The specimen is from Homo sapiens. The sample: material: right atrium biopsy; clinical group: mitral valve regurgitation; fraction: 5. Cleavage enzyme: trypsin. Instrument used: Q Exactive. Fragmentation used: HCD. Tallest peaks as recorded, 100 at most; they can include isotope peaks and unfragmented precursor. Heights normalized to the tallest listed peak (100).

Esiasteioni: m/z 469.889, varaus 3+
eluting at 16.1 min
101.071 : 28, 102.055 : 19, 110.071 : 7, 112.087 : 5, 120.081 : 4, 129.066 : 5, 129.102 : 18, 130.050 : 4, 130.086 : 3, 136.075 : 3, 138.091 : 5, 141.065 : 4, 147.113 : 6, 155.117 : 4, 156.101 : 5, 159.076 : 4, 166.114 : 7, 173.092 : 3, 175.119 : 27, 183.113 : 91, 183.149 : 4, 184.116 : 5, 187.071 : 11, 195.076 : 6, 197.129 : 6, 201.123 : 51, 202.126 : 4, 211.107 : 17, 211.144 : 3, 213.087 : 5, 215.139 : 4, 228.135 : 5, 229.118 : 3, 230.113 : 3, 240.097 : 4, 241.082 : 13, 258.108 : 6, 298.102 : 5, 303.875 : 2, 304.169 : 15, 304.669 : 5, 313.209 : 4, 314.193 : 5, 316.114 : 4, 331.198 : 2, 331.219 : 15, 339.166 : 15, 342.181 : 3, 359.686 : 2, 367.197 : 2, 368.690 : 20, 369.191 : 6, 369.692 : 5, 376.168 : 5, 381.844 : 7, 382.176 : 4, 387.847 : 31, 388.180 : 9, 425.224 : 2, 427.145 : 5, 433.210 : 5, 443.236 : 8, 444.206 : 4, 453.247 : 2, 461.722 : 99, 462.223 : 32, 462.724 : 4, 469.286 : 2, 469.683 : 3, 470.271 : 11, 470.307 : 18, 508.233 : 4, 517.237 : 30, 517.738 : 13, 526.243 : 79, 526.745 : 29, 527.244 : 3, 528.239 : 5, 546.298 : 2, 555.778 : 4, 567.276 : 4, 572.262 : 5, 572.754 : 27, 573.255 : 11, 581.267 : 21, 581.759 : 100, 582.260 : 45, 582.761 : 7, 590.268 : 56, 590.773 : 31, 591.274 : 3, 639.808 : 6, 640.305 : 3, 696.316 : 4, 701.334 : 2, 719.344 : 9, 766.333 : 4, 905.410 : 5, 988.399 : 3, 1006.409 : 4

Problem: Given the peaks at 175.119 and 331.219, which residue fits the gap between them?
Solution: Measured gap 156.100 versus residue mass 156.101: a match to arginine (R).

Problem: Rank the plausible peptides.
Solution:
1. EVQQ[+0.9840]GEEFERR | 99%

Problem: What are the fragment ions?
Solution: immonium Q at 101.071; a1 at 102.055; immonium R-NH3 at 112.087; immonium F at 120.081; internal-Q[+0.9840]G-CO at 159.076; y2^2+ at 166.114; y1 at 175.119; internal-Q[+0.9840]G at 187.071; a2 at 201.123; a2 13C at 202.126; b2-H2O at 211.107; internal-VQ at 228.135; b2 at 229.118; internal-QQ[+0.9840]-CO at 230.113; internal-QQ[+0.9840] at 258.108; internal-Q[+0.9840]GE-H2O at 298.102; y4^2+ at 304.169; y4^2+ 13C at 304.669; y2-H2O at 313.209; y2-NH3 at 314.193; internal-Q[+0.9840]GE at 316.114; y2 at 331.219; b3-H2O at 339.166; y5-H2O^2+ at 359.686; y5^2+ at 368.690; y5^2+ 13C at 369.191; y5^2+ 13C2 at 369.692; y6^2+ at 433.210; y3-NH3 at 443.236; y7^2+ at 461.722; y7^2+ 13C at 462.223; y7^2+ 13C2 at 462.724; y8-H2O^2+ at 517.237; y8-H2O^2+ 13C at 517.738; y8^2+ at 526.243; y8^2+ 13C at 526.745; y8^2+ 13C2 at 527.244; y9-H2O^2+ at 581.267; y9-NH3^2+ at 581.759; y9-NH3^2+ 13C at 582.260; y9-NH3^2+ 13C2 at 582.761; y9^2+ at 590.268; y9^2+ 13C at 590.773; y9^2+ 13C2 at 591.274; y10^2+ at 639.808; y10^2+ 13C at 640.305; y5-NH3 at 719.344; y7-NH3 at 905.410